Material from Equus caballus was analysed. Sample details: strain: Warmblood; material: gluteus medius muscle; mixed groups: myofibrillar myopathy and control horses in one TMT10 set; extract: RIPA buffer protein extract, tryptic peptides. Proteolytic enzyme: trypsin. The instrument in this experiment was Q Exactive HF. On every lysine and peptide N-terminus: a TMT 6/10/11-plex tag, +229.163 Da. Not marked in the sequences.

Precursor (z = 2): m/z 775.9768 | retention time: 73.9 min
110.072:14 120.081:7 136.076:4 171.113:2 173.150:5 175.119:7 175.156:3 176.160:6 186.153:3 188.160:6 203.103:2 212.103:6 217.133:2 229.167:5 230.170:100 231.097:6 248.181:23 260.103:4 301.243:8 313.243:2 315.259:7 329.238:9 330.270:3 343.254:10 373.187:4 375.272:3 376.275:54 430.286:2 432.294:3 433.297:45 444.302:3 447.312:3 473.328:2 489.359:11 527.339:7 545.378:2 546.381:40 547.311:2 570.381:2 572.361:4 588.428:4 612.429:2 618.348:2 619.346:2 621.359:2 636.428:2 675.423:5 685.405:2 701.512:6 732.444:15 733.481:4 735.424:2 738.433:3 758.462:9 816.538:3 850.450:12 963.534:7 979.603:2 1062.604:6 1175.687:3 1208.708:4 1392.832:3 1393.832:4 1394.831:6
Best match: LTQYDLVIK
Assignment confidence: 0.99
Chemical formula: C67[13C]8H125N13[15N]2O19
Bond coverage: 8 of 8
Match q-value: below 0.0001
Source protein: Inter-alpha-trypsin inhibitor heavy chain H1 (ITIH1, A0A9L0S1S1)
Residues: 171-179
Assignments: 136.076 is Imm-Y, 230.170 is intact tag, 315.259 is a1, 343.254 is b1, 376.275 is y1, 444.302 is b2, 489.359 is y2, 572.361 is b3, 588.428 is y3, 701.512 is y4, 735.424 is b4, 816.538 is y5, 850.450 is b5, 963.534 is b6, 979.603 is y6, 1062.604 is b7, 1175.687 is b8, 1208.708 is y8